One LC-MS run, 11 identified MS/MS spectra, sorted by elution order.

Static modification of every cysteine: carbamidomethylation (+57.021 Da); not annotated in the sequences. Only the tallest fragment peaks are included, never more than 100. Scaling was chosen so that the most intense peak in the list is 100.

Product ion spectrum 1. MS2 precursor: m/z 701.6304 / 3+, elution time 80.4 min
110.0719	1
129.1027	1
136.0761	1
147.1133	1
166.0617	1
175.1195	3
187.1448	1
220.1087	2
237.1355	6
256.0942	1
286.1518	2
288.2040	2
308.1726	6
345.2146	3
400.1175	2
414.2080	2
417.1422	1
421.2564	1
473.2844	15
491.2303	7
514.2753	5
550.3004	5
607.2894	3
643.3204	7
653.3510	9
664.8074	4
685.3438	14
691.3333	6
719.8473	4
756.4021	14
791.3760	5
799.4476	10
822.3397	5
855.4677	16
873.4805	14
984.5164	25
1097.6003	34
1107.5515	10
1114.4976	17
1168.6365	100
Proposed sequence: N(deam)GTACCGPAVGEHWEMPTK (90%)
Molecular formula: C87H131N25O30S3 | Calculated monoisotopic mass: 2101.8656 Da | Precursor neutral mass: 2101.869 Da
Ion assignments: imm H = 110.0719, y1-H2O = 129.1027, y1 = 147.1133, b3-H2O = 256.0942, y3 = 345.2146, y10²⁺ = 607.2894, y12²⁺ = 691.3333, y13²⁺ = 719.8473, y6 = 791.3760, y9 = 1114.4976

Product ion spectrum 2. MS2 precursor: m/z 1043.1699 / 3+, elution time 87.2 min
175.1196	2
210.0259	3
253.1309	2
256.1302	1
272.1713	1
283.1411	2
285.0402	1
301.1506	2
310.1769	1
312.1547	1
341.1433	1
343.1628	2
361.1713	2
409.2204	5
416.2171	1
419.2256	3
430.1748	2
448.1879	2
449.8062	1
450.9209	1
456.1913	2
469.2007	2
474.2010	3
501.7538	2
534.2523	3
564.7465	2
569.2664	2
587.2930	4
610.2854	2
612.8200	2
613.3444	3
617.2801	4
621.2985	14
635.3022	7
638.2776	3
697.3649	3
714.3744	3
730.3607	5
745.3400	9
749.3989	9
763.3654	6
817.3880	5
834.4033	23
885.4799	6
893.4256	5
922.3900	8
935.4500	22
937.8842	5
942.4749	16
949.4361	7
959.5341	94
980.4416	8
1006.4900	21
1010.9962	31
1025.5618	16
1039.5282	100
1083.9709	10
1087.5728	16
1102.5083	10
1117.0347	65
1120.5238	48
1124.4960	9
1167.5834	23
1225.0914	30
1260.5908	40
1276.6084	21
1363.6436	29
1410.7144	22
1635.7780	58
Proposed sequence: SSVSMIASEPDHDDGSVVSHQPIKPDFSR at M+3 (99%)
Molecular formula: C132H206N38O48S | Calculated monoisotopic mass: 3123.4567 Da | Protein's organism: Toxoplasma gondii | Precursor neutral mass: 3126.488 Da (M+3 peak)
Ion assignments: y1 = 175.1196, b3-H2O = 256.1302, b4-H2O = 343.1628, b4 = 361.1713, y3 = 409.2204, b5-H2O = 474.2010, b6-H2O = 587.2930, y10²⁺ = 612.8200, y5 = 621.2985, y12-NH3²⁺ = 697.3649, y6 = 749.3989, b8 = 763.3654, y17²⁺ = 942.4749, y8 = 959.5341, y18²⁺ = 1010.9962, y9 = 1087.5728, y20²⁺ = 1117.0347, y22²⁺ = 1225.0914, y23²⁺ = 1260.5908

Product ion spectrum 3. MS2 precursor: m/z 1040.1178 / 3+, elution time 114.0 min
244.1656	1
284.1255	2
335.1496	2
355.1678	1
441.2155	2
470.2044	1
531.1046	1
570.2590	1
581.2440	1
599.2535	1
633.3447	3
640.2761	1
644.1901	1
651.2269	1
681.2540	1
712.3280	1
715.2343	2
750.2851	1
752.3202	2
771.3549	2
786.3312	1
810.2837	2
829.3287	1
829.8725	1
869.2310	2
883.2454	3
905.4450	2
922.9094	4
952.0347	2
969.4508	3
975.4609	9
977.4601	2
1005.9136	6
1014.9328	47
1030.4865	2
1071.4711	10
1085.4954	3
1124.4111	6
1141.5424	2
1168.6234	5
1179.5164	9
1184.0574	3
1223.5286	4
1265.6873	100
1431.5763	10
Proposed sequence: STEPADASSELPSGLQDGLHQADECADCR at M+2 (90%)
Molecular formula: C123H194N38O53S2 | Calculated monoisotopic mass: 3115.3095 Da | Protein's organism: Toxoplasma gondii | Precursor neutral mass: 3117.332 Da (M+2 peak)
Ion assignments: int. PAD = 284.1255, y2 = 335.1496, y5 = 681.2540, y6 = 810.2837, y14-NH3²⁺ = 829.3287, y18-H2O²⁺ = 1005.9136, y18²⁺ = 1014.9328, y19²⁺ = 1071.4711, y9 = 1124.4111, y21²⁺ = 1179.5164, y12 = 1431.5763

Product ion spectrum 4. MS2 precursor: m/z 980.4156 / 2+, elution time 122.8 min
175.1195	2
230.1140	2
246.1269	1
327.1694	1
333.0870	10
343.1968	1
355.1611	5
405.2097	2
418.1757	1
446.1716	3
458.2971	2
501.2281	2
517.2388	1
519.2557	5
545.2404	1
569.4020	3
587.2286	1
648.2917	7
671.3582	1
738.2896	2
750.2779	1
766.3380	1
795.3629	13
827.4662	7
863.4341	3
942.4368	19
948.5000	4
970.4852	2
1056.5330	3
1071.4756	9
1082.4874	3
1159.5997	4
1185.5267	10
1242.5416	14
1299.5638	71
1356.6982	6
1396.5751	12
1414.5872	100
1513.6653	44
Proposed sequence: GDCLVDGGNEFFENTER at M+1 (99%)
Molecular formula: C81H119N23O32S | Calculated monoisotopic mass: 1957.8112 Da | Protein's organism: Toxoplasma gondii | Precursor neutral mass: 1958.817 Da (M+1 peak)
Ion assignments: y1 = 175.1195, b3 = 333.0870, y3 = 405.2097, a4 = 418.1757, b4 = 446.1716, y4 = 519.2557, b5 = 545.2404, y5 = 648.2917, y6 = 795.3629, y7 = 942.4368, y8 = 1071.4756, y9 = 1185.5267, y10 = 1242.5416, y11 = 1299.5638, y12-H2O = 1396.5751, y12 = 1414.5872, y13 = 1513.6653

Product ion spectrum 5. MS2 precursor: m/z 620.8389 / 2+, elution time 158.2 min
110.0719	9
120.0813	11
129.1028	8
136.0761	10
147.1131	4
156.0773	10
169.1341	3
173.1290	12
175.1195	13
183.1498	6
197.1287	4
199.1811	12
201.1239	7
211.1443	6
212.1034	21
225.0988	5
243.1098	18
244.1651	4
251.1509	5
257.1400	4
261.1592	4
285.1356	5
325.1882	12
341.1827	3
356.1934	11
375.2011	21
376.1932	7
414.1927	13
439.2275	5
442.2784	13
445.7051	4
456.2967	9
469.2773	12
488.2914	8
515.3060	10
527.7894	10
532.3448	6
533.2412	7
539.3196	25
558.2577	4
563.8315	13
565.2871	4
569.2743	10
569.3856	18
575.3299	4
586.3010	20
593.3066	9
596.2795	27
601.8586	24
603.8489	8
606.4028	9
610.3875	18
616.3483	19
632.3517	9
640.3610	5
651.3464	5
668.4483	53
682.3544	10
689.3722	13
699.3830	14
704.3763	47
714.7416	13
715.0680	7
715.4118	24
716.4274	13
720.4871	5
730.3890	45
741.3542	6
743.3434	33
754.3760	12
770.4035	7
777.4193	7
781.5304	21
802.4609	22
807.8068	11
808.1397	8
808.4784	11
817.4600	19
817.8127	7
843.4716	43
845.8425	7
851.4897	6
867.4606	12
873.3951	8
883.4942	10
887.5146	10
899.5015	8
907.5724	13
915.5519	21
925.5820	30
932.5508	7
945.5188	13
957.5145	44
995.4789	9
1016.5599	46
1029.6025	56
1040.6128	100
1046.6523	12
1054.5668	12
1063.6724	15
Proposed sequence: VSPNINFLISH (99%)
Molecular formula: C57H89N15O16 | Calculated monoisotopic mass: 1239.6612 Da | Protein's organism: Toxoplasma gondii | Precursor neutral mass: 1239.663 Da
Ion assignments: imm H = 110.0719, imm F = 120.0813, y1 = 156.0773, y2-H2O = 225.0988, y2 = 243.1098, y3 = 356.1934, y4 = 469.2773, y9²⁺ = 527.7894, y5 = 616.3483, y6 = 730.3890, y7 = 843.4716, y8 = 957.5145, y9 = 1054.5668

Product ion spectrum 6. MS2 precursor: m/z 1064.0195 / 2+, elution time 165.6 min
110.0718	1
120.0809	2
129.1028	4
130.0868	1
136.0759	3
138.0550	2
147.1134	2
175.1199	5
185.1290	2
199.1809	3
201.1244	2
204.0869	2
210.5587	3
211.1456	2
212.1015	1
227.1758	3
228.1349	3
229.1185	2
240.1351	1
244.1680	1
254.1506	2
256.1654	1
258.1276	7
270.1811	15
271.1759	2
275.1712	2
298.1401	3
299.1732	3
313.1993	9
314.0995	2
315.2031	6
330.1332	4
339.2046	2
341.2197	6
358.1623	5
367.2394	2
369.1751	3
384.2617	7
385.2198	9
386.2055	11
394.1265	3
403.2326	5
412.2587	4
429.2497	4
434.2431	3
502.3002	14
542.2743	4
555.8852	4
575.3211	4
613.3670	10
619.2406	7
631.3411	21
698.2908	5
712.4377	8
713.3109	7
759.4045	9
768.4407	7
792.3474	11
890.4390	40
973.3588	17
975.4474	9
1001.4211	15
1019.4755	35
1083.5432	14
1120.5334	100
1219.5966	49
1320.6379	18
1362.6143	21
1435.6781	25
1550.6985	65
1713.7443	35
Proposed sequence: GVLAAYDDTVTEMQEVQQK at M+2 (99%)
Molecular formula: C90H145N23O34S | Calculated monoisotopic mass: 2124.0045 Da | Precursor neutral mass: 2126.024 Da (M+2 peak)
Ion assignments: a2 = 129.1028, y1-NH3 = 130.0868, imm Y = 136.0759, y1 = 147.1134, int. LA = 185.1290, int. TV = 201.1244, int. VQ = 228.1349, int. EV = 229.1185, int. LAA = 256.1654, b3 = 270.1811, y2 = 275.1712, b4 = 341.2197, a5 = 384.2617, y3-H2O = 385.2198, y3-NH3 = 386.2055, int. YDD = 394.1265, y3 = 403.2326, b5 = 412.2587, y4 = 502.3002, b6 = 575.3211, y5 = 631.3411, y6 = 759.4045, y7 = 890.4390, y8 = 1019.4755, y9 = 1120.5334, y10 = 1219.5966, y11 = 1320.6379, y12 = 1435.6781, y13 = 1550.6985, y14 = 1713.7443

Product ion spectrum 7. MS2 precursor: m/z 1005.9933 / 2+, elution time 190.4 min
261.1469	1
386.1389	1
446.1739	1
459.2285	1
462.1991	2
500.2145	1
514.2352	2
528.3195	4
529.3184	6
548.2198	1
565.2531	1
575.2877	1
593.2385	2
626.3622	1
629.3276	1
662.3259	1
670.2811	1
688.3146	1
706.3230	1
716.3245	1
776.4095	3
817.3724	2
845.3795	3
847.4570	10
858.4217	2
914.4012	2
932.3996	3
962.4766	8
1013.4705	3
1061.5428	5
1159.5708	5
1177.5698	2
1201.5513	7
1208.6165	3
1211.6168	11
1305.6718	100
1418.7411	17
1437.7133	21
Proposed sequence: MGGAEFLPFVDAGEESVKK (90%)
Molecular formula: C90H139N21O29S | Calculated monoisotopic mass: 2009.9768 Da | Protein's organism: Toxoplasma gondii | Precursor neutral mass: 2009.972 Da
Ion assignments: b5 = 446.1739, b6 = 593.2385, b7-H2O = 688.3146, b7 = 706.3230, y7 = 776.4095, y8 = 847.4570, y9 = 962.4766, y10 = 1061.5428, y11 = 1208.6165, y12 = 1305.6718, y13 = 1418.7411

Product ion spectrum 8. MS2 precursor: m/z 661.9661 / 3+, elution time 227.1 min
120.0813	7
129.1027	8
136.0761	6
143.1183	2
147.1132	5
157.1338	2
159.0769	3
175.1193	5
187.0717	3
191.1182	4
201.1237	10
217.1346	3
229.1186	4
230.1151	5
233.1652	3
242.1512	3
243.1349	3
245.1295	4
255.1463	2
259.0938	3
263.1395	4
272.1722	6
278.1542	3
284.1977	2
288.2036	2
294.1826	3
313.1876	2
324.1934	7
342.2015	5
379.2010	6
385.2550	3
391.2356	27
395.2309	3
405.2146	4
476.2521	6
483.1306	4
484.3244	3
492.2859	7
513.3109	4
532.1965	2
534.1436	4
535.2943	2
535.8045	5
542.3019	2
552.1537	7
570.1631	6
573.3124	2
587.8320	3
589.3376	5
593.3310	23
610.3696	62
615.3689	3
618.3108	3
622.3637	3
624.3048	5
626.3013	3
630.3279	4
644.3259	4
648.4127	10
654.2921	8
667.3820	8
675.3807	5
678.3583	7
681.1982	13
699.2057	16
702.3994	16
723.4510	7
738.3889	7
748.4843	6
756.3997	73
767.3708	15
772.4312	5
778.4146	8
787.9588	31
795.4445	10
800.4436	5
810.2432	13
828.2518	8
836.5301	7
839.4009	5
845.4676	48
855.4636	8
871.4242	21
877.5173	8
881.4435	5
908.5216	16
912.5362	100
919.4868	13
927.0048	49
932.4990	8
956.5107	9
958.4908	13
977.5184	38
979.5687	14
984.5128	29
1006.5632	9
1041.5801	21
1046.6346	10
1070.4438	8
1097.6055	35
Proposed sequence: ESEAEEELSTVYTLTMK plus an aluminium ion in place of three protons (+23.958 Da), site not determined (90%)
Protein's organism: Toxoplasma gondii | Precursor neutral mass: 1982.876 Da
Ion assignments: y1-H2O = 129.1027, imm Y = 136.0761, y1 = 147.1132, y2 = 278.1542, y3 = 379.2010, y4 = 492.2859, b5-H2O = 552.1537, b5 = 570.1631, y5 = 593.3310, b6-H2O = 681.1982, b6 = 699.2057, y6-H2O = 738.3889, y6 = 756.3997, b7-H2O = 810.2432, b7 = 828.2518, y7 = 855.4636, y8 = 956.5107

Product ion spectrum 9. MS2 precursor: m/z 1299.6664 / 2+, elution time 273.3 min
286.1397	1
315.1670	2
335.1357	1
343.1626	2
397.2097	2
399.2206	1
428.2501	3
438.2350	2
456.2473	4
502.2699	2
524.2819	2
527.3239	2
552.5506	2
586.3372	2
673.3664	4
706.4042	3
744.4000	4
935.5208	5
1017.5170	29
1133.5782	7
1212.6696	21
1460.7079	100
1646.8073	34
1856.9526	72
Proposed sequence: GDGLLVADPLSVGGTLDAAMASGGPTVR at M+1 (90%)
Molecular formula: C110H185N31O39S | Calculated monoisotopic mass: 2596.3167 Da | Protein's organism: Toxoplasma gondii | Precursor neutral mass: 2597.318 Da (M+1 peak)
Ion assignments: int. DGL = 286.1397, a4 = 315.1670, b4 = 343.1626, int. ADPL = 397.2097, a5 = 428.2501, b5-H2O = 438.2350, b5 = 456.2473, y6 = 586.3372, y7 = 673.3664, y8 = 744.4000, y11 = 1017.5170, y16 = 1460.7079, y18 = 1646.8073, y20 = 1856.9526

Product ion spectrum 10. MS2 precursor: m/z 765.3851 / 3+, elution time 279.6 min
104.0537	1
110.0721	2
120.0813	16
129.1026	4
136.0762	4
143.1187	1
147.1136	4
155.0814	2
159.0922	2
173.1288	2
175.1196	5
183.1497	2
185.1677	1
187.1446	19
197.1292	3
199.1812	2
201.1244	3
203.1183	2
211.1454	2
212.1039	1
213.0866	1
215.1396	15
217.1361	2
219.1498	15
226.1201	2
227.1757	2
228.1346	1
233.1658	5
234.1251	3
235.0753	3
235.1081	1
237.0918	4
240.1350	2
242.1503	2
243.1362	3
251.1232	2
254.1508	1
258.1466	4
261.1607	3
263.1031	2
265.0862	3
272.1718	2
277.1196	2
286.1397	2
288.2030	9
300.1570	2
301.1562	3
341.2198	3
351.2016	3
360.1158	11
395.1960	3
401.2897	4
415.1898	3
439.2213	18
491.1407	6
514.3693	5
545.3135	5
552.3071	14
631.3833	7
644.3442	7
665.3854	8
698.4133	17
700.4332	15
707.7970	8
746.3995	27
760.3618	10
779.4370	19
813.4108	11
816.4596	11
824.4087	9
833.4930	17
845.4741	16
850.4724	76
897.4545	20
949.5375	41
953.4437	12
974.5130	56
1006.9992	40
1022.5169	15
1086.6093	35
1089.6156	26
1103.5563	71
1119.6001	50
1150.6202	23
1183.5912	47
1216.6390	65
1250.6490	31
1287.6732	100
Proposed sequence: VFMDDELGVALEEVDNLKEK at M+1 (90%)
Molecular formula: C100H161N23O36S | Calculated monoisotopic mass: 2292.1195 Da | Precursor neutral mass: 2293.133 Da (M+1 peak)
Ion assignments: imm M = 104.0537, imm F = 120.0813, y1-H2O = 129.1026, y1 = 147.1136, a2 = 219.1498, int. GVA = 228.1346, y2-H2O = 258.1466, int. ELG = 300.1570, int. LGVA = 341.2198, int. MDDE = 491.1407, y5 = 631.3833, y11²⁺ = 644.3442, y6 = 746.3995, y7 = 845.4741, y8 = 974.5130, y9 = 1103.5563, y10 = 1216.6390, y11 = 1287.6732

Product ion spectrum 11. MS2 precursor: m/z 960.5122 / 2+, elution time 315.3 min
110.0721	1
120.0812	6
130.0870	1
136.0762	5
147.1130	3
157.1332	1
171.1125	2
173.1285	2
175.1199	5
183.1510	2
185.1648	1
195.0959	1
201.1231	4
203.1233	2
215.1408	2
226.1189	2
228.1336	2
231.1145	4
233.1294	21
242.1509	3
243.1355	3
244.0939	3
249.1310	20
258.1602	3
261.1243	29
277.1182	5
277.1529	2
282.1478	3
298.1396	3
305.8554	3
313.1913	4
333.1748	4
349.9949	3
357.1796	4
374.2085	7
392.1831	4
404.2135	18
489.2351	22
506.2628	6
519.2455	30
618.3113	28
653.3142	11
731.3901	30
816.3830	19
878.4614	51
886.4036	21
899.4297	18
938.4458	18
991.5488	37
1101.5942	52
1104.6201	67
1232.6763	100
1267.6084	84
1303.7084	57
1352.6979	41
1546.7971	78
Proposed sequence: PYIDQAGALLFLVDAADK (98%)
Molecular formula: C89H138N20O27 | Calculated monoisotopic mass: 1919.0040 Da | Protein's organism: Toxoplasma gondii | Precursor neutral mass: 1919.010 Da
Ion assignments: imm F = 120.0812, y1-NH3 = 130.0870, imm Y = 136.0762, y1 = 147.1130, a2 = 233.1294, int. GAL = 242.1509, int. DQ = 244.0939, b2 = 261.1243, int. YI = 277.1529, y3 = 333.1748, int. IDQ = 357.1796, b3 = 374.2085, int. YID = 392.1831, y4 = 404.2135, b4 = 489.2351, y5 = 519.2455, y6 = 618.3113, y7 = 731.3901, b8 = 816.3830, y8 = 878.4614, y9 = 991.5488, y10 = 1104.6201, y12 = 1232.6763, y13 = 1303.7084, y15 = 1546.7971

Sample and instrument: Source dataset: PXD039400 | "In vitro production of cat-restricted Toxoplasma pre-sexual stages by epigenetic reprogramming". Organisms in this study: Homo sapiens and Toxoplasma gondii RH. Recorded for this sample: strain: RH AP2XII-1 mAID / AP2XI-2 mAID; material: infected human foreskin fibroblast cells; genotype: AP2XII-1 and AP2XI-2 conditional double knockdown (auxin-inducible degron); treatment: indole-3-acetic acid (AP2 depletion); time: 48 h; medium: DMEM with 10% fetal bovine serum. The proteins had been digested by trypsin. Instrument used: Q Exactive HF.